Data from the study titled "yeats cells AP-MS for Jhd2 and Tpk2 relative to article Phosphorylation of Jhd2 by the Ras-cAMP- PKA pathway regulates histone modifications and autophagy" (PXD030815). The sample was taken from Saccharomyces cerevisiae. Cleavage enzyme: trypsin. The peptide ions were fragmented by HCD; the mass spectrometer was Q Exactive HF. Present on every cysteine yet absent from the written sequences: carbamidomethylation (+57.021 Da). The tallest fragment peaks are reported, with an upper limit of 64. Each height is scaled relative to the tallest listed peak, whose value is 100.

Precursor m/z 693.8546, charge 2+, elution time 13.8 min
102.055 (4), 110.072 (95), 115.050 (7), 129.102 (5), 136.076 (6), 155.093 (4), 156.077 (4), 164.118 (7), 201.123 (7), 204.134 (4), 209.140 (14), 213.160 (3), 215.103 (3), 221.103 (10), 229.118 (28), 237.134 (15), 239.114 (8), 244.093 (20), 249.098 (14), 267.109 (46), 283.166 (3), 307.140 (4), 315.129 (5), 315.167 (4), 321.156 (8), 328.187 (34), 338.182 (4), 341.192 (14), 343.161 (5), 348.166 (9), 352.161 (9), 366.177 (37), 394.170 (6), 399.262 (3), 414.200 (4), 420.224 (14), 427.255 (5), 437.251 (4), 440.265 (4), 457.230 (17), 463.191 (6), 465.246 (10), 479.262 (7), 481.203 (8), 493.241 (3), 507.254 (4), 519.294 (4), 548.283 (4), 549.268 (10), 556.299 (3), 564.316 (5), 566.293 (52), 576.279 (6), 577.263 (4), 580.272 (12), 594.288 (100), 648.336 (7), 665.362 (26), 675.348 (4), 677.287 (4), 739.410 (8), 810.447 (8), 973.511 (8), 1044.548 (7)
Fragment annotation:
204.134,y2 +GK
341.192,y3 +H
440.265,y4 +V
739.410,y7 +GEI
810.447,y8 +A
973.511,y9 +Y
1044.548,y10 +A
115.050,b2 +GG
244.093,b3 +E
343.161,b4 +V
414.200,b5 +A
577.263,b6 +Y
129.102,y1-H2O
665.362,y6-NH3
315.167,a4
549.268,a6
479.262,int(EIVH)
102.055,Imm-E
110.072,Imm-H
136.076,Imm-Y
Top hit: GGEVAYAGEIVHGK
Est. probability: 0.99
Modified residues: none
Calculated mass: 1385.6939 Da
Intensity explained: 31%
Cleavages seen: 9 of 13
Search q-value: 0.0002
From protein: Multifunctional tryptophan biosynthesis protein (TRP3, P00937)
Position in protein: 103-116
Protein's organism: Saccharomyces cerevisiae